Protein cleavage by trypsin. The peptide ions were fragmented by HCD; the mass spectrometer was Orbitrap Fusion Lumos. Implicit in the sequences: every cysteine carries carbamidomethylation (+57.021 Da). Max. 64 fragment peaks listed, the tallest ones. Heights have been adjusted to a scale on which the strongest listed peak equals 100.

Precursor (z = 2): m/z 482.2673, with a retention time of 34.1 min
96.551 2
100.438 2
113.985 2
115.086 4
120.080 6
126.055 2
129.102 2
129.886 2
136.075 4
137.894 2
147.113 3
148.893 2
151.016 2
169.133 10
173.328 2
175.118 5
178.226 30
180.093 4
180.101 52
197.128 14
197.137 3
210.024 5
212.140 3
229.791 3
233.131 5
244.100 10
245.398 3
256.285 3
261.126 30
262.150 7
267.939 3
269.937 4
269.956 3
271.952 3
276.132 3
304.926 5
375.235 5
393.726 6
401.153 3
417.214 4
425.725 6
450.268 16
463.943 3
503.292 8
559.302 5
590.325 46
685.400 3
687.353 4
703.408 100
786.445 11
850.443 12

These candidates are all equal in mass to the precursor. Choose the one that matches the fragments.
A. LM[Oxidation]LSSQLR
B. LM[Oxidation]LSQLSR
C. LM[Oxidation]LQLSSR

Answer B: LM[Oxidation]LSQLSR. Matched b and y fragment ions: 7 for A, 9 for B and 7 for C.

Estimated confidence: very strong
Peak assignments:
703.408 → y(6)
590.325 → y(5)
261.126 → b(2)
450.268 → p-CH4SO++
197.128 → b(2)-CH4SO
850.443 → y(7)
786.445 → y(7)-CH4SO
503.292 → y(4)
262.150 → y(2)
425.725 → y(7)++
393.726 → y(7)-CH4SO++
233.131 → a(2)
375.235 → y(3)
175.118 → y(1)
417.214 → y(7)-NH3++
685.400 → y(6)-H2O